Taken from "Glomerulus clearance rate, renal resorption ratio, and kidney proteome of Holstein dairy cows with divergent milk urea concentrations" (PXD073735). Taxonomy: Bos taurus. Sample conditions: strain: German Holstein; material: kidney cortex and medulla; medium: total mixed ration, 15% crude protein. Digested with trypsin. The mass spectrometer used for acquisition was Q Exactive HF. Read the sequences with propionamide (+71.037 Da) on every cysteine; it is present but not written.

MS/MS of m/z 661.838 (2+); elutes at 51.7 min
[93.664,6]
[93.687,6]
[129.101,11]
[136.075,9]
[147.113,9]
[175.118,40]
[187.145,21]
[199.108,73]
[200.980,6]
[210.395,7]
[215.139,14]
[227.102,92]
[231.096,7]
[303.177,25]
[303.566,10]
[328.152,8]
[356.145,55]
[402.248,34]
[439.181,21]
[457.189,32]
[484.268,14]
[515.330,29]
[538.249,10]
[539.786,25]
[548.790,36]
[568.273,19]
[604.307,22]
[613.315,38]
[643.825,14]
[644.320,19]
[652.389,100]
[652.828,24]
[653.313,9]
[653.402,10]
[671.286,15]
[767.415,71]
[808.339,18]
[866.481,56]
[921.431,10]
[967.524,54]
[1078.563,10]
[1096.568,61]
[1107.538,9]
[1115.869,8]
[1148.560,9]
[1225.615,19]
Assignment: PEETVDHIVQR (prob. 99%)
Modifications: none; Bond coverage: 10 of 10; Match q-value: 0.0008; From protein: Sulfotransferase 1A1 (SULT1A1, P50227); Species: Bos taurus; Observed mass: 1321.661 Da
Annotation: 175.118 y1 | 199.108 a2 | 227.102 b2 | 231.096 internal-ET | 303.177 y2 | 328.152 a3 | 356.145 b3 | 402.248 y3 | 439.181 b4-H2O | 457.189 b4 | 484.268 y8²⁺ | 515.330 y4 | 538.249 b5-H2O | 539.786 y9-H2O²⁺ | 548.790 y9²⁺ | 604.307 y10-H2O²⁺ | 613.315 y10²⁺ | 652.389 y5 | 652.828 prec-H2O²⁺ | 671.286 b6 | 767.415 y6 | 808.339 b7 | 866.481 y7 | 921.431 b8 | 967.524 y8 | 1078.563 y9-H2O | 1096.568 y9 | 1148.560 b10 | 1225.615 y10